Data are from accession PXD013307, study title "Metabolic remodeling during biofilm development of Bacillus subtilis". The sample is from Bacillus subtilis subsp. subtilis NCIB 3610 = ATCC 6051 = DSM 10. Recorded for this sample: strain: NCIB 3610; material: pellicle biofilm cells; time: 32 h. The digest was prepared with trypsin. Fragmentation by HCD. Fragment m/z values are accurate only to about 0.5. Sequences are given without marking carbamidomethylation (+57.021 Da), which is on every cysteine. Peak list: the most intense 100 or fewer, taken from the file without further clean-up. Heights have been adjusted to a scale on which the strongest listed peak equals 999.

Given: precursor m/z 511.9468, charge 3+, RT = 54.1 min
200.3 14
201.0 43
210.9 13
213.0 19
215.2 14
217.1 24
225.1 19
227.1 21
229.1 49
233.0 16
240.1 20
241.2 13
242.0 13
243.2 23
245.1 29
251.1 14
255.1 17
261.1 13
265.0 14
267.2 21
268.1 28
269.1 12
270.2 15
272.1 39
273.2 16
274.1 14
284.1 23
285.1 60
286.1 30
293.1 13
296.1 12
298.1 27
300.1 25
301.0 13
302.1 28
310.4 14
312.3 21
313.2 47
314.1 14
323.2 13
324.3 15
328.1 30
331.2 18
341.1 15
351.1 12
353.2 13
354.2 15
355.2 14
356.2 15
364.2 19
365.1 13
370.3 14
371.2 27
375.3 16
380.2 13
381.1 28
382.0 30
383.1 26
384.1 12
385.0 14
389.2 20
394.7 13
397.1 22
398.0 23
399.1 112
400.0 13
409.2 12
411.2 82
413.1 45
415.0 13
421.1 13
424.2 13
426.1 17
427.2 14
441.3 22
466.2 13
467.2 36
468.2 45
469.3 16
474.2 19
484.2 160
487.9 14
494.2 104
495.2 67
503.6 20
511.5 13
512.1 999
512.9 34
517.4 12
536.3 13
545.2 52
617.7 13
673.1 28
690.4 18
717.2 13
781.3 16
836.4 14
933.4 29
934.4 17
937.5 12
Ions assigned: {"389.2": "y3 +TIR", "545.2": "y5 +GV", "836.4": "y7 +YQ", "933.4": "y8 +P", "467.2": "y8^2", "617.7": "y11^2 +PGF", "300.1": "b2 +WL", "397.1": "b3 +P", "934.4": "y8 iso1"}
Proposed peptide: WLPGFPYQGVTIR
Assignment confidence: 90%
Modified residues: none
Molecular formula: C75H108N18O17
Theoretical neutral mass: 1532.8140 Da
Mass error: +3.0 ppm
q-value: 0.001
From protein: Penicillin-binding protein 4* (pbpE, P32959)
Residues: 89-101
Organism: Bacillus subtilis
Measured neutral mass: 1532.819 Da
Residues whose order the peaks leave open: W1-L2, G4-F5, Y7-Q8, G9-V10, T11-R13